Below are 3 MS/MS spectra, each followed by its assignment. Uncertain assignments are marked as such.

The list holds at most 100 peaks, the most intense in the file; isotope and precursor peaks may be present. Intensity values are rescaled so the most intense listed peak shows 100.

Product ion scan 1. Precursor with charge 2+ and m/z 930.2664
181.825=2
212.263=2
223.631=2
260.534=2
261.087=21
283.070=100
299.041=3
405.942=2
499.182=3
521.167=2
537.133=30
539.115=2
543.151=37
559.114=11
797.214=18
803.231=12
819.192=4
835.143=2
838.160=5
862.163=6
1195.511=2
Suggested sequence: not identified
Measured neutral mass: 1858.518 Da

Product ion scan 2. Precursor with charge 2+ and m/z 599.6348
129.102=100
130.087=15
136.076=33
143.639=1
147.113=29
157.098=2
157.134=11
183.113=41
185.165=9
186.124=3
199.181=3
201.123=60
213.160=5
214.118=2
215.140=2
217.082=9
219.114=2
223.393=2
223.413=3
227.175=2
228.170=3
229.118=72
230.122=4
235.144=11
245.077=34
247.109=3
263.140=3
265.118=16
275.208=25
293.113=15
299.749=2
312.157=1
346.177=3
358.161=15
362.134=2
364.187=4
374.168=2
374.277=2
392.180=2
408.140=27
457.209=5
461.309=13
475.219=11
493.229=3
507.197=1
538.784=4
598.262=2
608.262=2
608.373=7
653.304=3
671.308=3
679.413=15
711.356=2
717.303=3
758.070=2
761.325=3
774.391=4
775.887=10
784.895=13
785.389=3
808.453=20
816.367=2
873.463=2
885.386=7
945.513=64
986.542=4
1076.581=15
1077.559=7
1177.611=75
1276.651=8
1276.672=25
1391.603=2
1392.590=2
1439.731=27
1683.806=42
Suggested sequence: no reliable match
Measured neutral mass: 1197.255 Da

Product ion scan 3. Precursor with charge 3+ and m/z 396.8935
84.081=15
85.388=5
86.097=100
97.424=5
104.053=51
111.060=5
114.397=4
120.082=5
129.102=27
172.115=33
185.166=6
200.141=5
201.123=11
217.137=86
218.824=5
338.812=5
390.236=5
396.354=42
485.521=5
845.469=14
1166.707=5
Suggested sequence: MIVDLNLKDK (55%)
Measured neutral mass: 1187.659 Da
Peak assignments:
* 84.081 = imm. K-17
* 86.097 = imm. L/I
* 104.053 = imm. M
* 129.102 = y1-18
* 217.137 = a2
* 390.236 = y3
* 845.469 = y7

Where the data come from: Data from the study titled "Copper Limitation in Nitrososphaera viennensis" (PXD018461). Organism of origin: Nitrososphaera viennensis EN76. Digestion: trypsin. Which instrument? Q Exactive Plus. Fragment peaks have been charge-reduced to 1+ wherever their charge could be determined.